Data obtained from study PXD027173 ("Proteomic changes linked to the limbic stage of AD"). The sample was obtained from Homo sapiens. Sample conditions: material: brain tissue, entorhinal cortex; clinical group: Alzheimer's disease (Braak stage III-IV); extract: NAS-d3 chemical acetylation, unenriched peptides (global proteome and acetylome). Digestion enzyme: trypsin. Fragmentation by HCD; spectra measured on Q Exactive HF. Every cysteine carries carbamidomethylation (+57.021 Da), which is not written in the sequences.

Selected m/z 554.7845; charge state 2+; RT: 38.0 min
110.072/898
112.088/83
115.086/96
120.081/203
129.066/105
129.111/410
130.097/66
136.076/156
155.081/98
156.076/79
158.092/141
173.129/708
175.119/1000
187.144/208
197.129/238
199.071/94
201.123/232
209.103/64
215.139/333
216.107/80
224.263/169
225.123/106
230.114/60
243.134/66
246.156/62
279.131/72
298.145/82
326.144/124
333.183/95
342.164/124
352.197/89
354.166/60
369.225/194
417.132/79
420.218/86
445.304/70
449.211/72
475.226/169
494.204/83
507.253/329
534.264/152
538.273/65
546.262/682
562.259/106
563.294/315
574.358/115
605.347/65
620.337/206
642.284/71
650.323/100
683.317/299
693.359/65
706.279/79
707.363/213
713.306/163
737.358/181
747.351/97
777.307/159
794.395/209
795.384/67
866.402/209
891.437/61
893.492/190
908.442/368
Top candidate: SLNSSISSSAR
ID confidence: 99%
Close rivals: none
Mods: none; Monoisotopic mass: 1107.5520 Da; Error: +2.2 ppm; Explained intensity: 38%; Bonds covered: 9 of 10; Source protein: Microtubule-associated protein 2 (MAP2, P11137); Residues: 1564-1574; Taxon: Homo sapiens; Residues whose order the peaks leave open: S1-L2
Peak annotations: 175.119 is y1, 246.156 is y2, 333.183 is y3, 420.218 is y4, 507.253 is y5, 620.337 is y6, 707.363 is y7, 794.395 is y8, 908.442 is y9, 201.123 is b2, 158.092 is y1-17, 298.145 is b3-17, 173.129 is a2, 546.262 is precursor-17^2, 112.088 is R-17 immonium